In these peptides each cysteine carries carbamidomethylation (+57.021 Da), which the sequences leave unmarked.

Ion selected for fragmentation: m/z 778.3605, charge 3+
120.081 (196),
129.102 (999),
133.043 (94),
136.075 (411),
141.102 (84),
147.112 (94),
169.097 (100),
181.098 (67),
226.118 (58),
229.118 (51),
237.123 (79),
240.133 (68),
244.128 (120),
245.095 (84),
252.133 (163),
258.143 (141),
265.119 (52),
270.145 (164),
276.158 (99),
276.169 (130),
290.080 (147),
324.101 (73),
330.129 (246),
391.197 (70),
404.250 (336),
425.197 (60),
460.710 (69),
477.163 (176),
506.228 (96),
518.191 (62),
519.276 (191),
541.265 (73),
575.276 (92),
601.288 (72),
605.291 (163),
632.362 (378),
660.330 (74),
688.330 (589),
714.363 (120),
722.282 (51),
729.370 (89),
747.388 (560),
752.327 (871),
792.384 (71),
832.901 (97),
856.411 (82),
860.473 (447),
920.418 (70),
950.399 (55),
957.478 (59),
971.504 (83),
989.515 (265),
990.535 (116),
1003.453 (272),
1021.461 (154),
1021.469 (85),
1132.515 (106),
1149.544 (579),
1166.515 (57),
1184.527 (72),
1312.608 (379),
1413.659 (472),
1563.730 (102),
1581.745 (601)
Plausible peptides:
1. FKDDVM(ox)PATYCEIDLDKEK [0.99]
Mods: oxidation on M6 | Chemical formula: C101H157N23O36S2 | Mass error: -0.3 ppm | Intensity explained: 90% | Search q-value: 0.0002 | Neutral mass: 2332.060 Da | Residues the ladder does not order: F1-K2
Explained peaks: y1 +K at 147.112 | y2 +E at 276.158 | y3 +K at 404.250 | y4 +D at 519.276 | y5 +L at 632.362 | y6 +D at 747.388 | y7 +I at 860.473 | y8 +E at 989.515 | y9 +C at 1149.544 | y9++ at 575.276 | y10 +Y at 1312.608 | y11 +T at 1413.659 | y13 +PA at 1581.745 | b2 +FK at 276.169 | b3 +D at 391.197 | b4 +D at 506.228 | b5 +V at 605.291 | b6 +M(ox) at 752.327 | b7++ +P at 425.197 | b8 +A at 920.418 | b8++ at 460.710 | b9 +T at 1021.469 | b10 +Y at 1184.527 | y1-H2O at 129.102 | y2-H2O at 258.143 | y6-H2O at 729.370 | y8-H2O at 971.504 | y9-NH3 at 1132.515 | y13-H2O at 1563.730 | b6-CH4SO at 688.330 | b9-H2O at 1003.453 | b10-H2O at 1166.515 | internal PA-CO at 141.102 | internal PA at 169.097 | internal ID at 229.118 | internal TY-CO at 237.123 | internal KD at 244.128 | internal M(ox)P at 245.095 | internal PAT-H2O at 252.133 | internal TY at 265.119 | internal PAT at 270.145 | internal CE at 290.080 | internal YC at 324.101 | internal DDV at 330.129 | internal DDVM(ox) at 477.163 | internal CEID at 518.191 | internal PATYCE at 722.282 | imm. F at 120.081 | imm. C(cam) at 133.043 | imm. Y at 136.075

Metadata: The digesting enzyme was trypsin. Recorded on Orbitrap Fusion Lumos.